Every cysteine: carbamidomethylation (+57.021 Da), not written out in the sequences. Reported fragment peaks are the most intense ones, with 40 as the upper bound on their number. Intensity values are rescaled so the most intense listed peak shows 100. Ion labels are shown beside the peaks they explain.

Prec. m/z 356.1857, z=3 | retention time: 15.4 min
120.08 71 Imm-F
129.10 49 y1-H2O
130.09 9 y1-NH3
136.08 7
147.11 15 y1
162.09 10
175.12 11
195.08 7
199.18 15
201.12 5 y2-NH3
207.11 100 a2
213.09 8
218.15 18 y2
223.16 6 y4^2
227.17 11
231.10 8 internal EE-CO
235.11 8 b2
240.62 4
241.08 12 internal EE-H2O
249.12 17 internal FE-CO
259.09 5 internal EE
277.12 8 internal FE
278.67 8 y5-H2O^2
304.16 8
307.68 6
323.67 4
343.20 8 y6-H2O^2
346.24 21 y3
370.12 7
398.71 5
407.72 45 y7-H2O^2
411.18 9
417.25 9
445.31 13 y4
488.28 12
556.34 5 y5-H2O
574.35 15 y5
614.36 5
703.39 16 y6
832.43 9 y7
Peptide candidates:
#1 SFEEEVKAK [confident, 99%]
Modified residues: none
Mass error: +1.0 ppm
Bonds covered: 7 of 8
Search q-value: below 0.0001
Source protein: Peptidase M24 domain-containing protein (CELE_W08E12.7, Q9N5B3)

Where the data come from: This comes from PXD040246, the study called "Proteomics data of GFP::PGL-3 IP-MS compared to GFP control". organism=Caenorhabditis elegans. Sample details: material: embryos; treatment: heat stress (26 °C); extract: GFP-Trap immunoprecipitation. The digest was prepared with trypsin. Fragment spectra were generated by HCD and measured on Orbitrap Exploris 480.